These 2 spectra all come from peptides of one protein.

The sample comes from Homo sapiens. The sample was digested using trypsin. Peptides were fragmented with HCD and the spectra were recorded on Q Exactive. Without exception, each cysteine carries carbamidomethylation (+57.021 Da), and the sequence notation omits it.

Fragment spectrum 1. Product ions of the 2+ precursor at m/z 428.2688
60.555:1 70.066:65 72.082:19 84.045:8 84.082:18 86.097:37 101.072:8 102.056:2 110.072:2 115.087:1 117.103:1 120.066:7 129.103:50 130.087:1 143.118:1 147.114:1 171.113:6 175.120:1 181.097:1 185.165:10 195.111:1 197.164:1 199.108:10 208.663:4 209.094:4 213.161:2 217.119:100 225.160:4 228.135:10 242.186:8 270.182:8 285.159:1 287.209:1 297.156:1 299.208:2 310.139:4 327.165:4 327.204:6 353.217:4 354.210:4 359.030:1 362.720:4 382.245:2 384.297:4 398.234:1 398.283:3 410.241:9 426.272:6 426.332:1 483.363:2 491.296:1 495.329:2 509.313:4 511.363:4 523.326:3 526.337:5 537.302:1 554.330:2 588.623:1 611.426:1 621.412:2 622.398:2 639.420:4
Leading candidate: IKGLVQPT
Assignment confidence: 95%
Peak annotations:
70.066  imm P
72.082  imm V
84.045  imm Q-NH3
84.082  imm K-NH3
86.097  imm L/I
101.072  imm Q
102.056  y1-H2O
120.066  y1
143.118  GL-CO internal
171.113  GL internal
185.165  LV-CO internal
199.108  y2-H2O
213.161  LV internal
217.119  y2
225.160  b2-NH3
228.135  VQ internal
242.186  b2
270.182  GLV internal
299.208  b3
327.165  y3-H2O
362.720  y7-H2O^2+
483.363  a5
511.363  b5
611.426  a6
621.412  b6-H2O
622.398  b6-NH3
639.420  b6

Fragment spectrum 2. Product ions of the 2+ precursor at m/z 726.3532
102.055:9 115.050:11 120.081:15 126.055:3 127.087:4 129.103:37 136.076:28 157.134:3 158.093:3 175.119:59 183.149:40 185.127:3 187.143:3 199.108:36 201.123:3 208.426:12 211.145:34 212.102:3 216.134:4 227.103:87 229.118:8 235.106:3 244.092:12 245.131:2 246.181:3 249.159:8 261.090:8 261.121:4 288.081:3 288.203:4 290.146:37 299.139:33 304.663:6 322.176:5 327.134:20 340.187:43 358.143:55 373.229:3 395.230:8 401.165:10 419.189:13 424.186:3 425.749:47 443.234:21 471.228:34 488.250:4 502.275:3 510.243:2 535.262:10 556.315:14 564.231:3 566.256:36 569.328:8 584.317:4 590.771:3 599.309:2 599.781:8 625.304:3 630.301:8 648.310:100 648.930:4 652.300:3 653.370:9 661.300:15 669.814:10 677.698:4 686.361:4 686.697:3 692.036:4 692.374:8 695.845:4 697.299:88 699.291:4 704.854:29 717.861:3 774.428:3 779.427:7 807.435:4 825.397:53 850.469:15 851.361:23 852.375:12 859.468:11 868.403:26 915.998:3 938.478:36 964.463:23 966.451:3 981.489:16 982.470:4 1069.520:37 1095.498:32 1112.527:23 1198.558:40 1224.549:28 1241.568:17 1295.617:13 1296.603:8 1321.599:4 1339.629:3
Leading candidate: LPEMLK[Carbamyl]MFEDR
Assignment confidence: 90%
Peak annotations:
102.055  imm E
120.081  imm F
158.093  y1-NH3
175.119  y1
183.149  a2
211.145  b2
290.146  y2
322.176  b3-H2O
340.187  b3
358.143  PEM internal
419.189  y3
443.234  a4
471.228  b4
556.315  a5
566.256  y4
584.317  b5
630.301  b10-H2O^2+
661.300  y10-NH3^2+
669.814  y10^2+
697.299  y5
868.403  y6
964.463  y7-NH3
981.489  y7
1095.498  y8-NH3
1112.527  y8
1224.549  y9-NH3
1241.568  y9
1321.599  y10-NH3

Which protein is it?
Glutathione S-transferase class-mu 26 kDa isozyme (P08515, Schistosoma japonicum).

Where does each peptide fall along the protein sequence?
IKGLVQPT (10-17), LPEMLKMFEDR (126-136).

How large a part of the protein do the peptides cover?
Sequence coverage is 9% (19 of 218 residues).